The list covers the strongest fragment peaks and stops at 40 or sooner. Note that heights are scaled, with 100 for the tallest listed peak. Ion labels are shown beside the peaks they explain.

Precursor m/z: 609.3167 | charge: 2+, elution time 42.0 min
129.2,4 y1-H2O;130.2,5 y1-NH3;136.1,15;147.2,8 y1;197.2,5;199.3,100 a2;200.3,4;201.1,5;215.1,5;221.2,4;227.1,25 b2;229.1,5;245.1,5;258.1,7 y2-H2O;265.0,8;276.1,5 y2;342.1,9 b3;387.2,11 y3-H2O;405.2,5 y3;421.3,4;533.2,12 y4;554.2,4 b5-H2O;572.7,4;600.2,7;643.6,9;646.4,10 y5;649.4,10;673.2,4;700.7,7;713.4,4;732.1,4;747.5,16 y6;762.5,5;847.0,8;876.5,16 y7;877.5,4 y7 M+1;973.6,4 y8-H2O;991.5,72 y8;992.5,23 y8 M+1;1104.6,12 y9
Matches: {"LLDETLQEEK": 0.99}
Modifications: none | Bond coverage: 9 of 9 | Neutral mass: 1216.619 Da | Residues the ladder does not order: none

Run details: Source organism: Methylorubrum extorquens PA1. Conditions of this sample: strain: PA1; material: bacterial cells; setting: in planta (Arabidopsis thaliana phyllosphere). The proteins underwent trypsin digestion. Data were collected with HCD fragmentation on Orbitrap Fusion. Fragments were measured at unit resolution, so match them within 0.5 m/z.